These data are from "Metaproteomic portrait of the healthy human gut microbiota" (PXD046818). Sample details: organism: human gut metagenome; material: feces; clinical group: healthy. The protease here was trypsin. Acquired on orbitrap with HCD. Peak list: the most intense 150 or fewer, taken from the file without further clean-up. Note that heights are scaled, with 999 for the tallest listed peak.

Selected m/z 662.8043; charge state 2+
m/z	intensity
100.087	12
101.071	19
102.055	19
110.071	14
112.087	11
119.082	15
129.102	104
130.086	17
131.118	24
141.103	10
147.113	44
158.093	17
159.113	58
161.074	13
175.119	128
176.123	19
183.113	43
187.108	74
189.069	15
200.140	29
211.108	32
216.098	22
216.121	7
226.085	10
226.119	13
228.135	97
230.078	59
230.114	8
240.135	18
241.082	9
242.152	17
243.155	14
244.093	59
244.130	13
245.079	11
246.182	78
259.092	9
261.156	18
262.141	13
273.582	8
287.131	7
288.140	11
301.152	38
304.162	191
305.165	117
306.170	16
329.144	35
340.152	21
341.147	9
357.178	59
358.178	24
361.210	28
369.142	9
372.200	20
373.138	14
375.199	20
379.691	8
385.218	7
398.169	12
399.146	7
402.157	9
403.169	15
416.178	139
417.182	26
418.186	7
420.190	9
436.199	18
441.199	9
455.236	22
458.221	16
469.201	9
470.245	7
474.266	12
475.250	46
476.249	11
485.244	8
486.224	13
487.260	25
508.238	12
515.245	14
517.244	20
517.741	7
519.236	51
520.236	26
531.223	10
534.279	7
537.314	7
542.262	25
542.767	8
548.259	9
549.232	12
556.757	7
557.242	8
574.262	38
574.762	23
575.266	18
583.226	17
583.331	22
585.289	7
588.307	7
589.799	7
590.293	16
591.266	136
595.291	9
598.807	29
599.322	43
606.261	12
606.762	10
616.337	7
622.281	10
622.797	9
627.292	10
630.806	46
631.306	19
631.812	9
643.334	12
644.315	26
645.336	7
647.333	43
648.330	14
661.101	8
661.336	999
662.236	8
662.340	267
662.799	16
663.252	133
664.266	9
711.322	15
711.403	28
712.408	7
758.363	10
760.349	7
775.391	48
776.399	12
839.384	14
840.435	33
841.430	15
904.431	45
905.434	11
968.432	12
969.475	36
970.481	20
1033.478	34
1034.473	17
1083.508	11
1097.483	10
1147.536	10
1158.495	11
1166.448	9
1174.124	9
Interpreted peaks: 175.119: y1; 436.199: y3; 583.226: y4; 711.322: y5; 839.384: y6; 420.190: y6++; 968.432: y7; 1097.483: y8; 549.232: y8++; 606.261: y9++; 228.135: b2; 357.178: b3; 486.224: b4; 158.093: y1-NH3; 372.200: y3-CH4SO; 418.186: y3-H2O; 519.236: y4-CH4SO; 647.333: y5-CH4SO; 775.391: y6-CH4SO; 904.431: y7-CH4SO; 1033.478: y8-CH4SO; 517.244: y8-CH4SO++; 574.262: y9-CH4SO++; 211.108: b2-NH3; 340.152: b3-NH3; 469.201: b4-NH3; 200.140: a2; 630.806: p-CH4SO++; 101.071: imm. Q; 102.055: imm. E; 112.087: imm. R-NH3; 176.123: y1 M+1; 520.236: y4-CH4SO M+1; 574.762: y9-CH4SO++ M+1; 575.266: y9-CH4SO++ M+2; 606.762: y9++ M+1; 631.306: p-CH4SO++ M+1; 631.812: p-CH4SO++ M+2; 648.330: y5-CH4SO M+1; 776.399: y6-CH4SO M+1; 905.434: y7-CH4SO M+1; 1034.473: y8-CH4SO M+1
Interpretation: LNEEQKM[Oxidation]NM[Oxidation]R [99%]
Modified residues: oxidation on M7 and oxidation on M9 | Calculated monoisotopic mass: 1323.5911 Da | Error: +2.2 ppm | Matched intensity: 22% | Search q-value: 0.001 | Measured neutral mass: 1323.594 Da